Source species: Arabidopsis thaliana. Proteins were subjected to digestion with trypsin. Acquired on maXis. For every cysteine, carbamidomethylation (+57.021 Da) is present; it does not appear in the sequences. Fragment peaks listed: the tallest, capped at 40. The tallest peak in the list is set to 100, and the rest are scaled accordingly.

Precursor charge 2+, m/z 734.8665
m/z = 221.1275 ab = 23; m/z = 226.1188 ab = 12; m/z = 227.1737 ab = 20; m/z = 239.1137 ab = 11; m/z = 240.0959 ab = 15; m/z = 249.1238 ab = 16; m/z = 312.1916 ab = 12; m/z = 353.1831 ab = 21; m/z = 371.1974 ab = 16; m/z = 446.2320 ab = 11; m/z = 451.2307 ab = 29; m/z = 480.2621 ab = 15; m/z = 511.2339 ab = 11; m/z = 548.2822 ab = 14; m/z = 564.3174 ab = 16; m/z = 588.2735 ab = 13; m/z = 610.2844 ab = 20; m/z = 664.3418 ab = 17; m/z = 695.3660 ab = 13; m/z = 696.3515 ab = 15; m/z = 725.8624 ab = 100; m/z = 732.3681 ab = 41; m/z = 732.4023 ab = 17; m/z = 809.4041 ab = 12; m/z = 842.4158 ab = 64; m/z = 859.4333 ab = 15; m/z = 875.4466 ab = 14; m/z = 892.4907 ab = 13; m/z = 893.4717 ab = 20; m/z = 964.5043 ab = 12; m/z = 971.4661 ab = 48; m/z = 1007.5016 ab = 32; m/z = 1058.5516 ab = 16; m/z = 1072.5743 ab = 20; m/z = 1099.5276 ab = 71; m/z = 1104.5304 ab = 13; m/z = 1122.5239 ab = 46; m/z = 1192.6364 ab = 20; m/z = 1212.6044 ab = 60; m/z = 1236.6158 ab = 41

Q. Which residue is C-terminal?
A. Residue: arginine (R).

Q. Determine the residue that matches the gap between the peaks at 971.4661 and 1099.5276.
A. The two peaks differ by 128.0615; this matches glutamine (Q), residue mass 128.0586.

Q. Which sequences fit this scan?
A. QQLQEFMLFER (very strong)

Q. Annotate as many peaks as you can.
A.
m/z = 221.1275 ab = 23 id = n/a; m/z = 226.1188 ab = 12 id = n/a; m/z = 227.1737 ab = 20 id = n/a; m/z = 239.1137 ab = 11 id = b2-H2O; m/z = 240.0959 ab = 15 id = b2-NH3; m/z = 249.1238 ab = 16 id = n/a; m/z = 312.1916 ab = 12 id = n/a; m/z = 353.1831 ab = 21 id = b3-NH3; m/z = 371.1974 ab = 16 id = n/a; m/z = 446.2320 ab = 11 id = n/a; m/z = 451.2307 ab = 29 id = y3; m/z = 480.2621 ab = 15 id = b4-H2O; m/z = 511.2339 ab = 11 id = n/a; m/z = 548.2822 ab = 14 id = n/a; m/z = 564.3174 ab = 16 id = y4; m/z = 588.2735 ab = 13 id = n/a; m/z = 610.2844 ab = 20 id = b5-NH3; m/z = 664.3418 ab = 17 id = n/a; m/z = 695.3660 ab = 13 id = y5; m/z = 696.3515 ab = 15 id = n/a; m/z = 725.8624 ab = 100 id = precursor-H2O++; m/z = 732.3681 ab = 41 id = n/a; m/z = 732.4023 ab = 17 id = n/a; m/z = 809.4041 ab = 12 id = n/a; m/z = 842.4158 ab = 64 id = y6; m/z = 859.4333 ab = 15 id = n/a; m/z = 875.4466 ab = 14 id = n/a; m/z = 892.4907 ab = 13 id = n/a; m/z = 893.4717 ab = 20 id = n/a; m/z = 964.5043 ab = 12 id = n/a; m/z = 971.4661 ab = 48 id = y7; m/z = 1007.5016 ab = 32 id = n/a; m/z = 1058.5516 ab = 16 id = n/a; m/z = 1072.5743 ab = 20 id = n/a; m/z = 1099.5276 ab = 71 id = y8; m/z = 1104.5304 ab = 13 id = n/a; m/z = 1122.5239 ab = 46 id = n/a; m/z = 1192.6364 ab = 20 id = n/a; m/z = 1212.6044 ab = 60 id = y9; m/z = 1236.6158 ab = 41 id = n/a

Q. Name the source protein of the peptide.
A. Nuclear pore complex protein NUP107 (NUP107, Q8L748), residues 1075 to 1085 (not unique: other genes encoding it, 2).

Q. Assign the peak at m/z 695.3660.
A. For m/z 695.3660, the assignment is y5: the last 5 residues (MLFER), charge 1+.

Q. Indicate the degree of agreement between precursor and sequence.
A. Against the calculated m/z of 734.8663, the error is +0.3 ppm.